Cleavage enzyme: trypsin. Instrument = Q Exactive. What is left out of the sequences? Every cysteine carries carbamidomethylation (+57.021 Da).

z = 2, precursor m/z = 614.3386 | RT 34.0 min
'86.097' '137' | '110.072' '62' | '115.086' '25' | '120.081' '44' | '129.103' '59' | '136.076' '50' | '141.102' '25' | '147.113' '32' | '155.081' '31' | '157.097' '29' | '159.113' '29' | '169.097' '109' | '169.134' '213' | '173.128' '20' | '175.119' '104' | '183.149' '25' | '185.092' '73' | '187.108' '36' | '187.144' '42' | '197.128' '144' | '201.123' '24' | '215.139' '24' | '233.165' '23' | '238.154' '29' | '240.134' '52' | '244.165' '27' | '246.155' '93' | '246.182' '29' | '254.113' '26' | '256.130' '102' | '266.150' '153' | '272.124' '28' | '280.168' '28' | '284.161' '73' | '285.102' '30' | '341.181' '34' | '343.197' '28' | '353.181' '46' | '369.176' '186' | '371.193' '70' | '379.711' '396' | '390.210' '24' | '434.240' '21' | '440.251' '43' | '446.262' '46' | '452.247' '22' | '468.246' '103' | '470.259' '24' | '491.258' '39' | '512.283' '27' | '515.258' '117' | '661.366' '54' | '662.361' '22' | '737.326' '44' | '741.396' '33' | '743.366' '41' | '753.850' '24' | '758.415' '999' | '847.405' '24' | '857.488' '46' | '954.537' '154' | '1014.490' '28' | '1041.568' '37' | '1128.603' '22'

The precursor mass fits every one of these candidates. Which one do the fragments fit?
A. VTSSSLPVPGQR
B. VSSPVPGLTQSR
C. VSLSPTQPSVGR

B

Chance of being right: 0.99
Ion assignments: 86.10: imm(L/I); 155.08: int. PG; 157.10: int. SP-CO; 159.11: a2+; 169.10: b2-H2O+; 169.13: int. PV-CO; 175.12: y1+; 185.09: int. SP; 187.11: b2+; 187.14: int. LT-CO; 197.13: int. PV; 215.14: int. LT; 254.11: int. SSP-H2O; 256.13: b3-H2O+; 266.15: int. SPV-H2O; 272.12: int. SSP; 284.16: int. SPV; 343.20: a4+; 353.18: b4-H2O+; 371.19: b4+; 379.71: y7++; 390.21: y3+; 452.25: b5-H2O+; 470.26: b5+; 491.26: y4+; 512.28: y10-H2O++; 661.37: y6+; 741.40: y7-NH3+; 758.42: y7+; 857.49: y8+; 954.54: y9+; 1041.57: y10+; 1128.60: y11+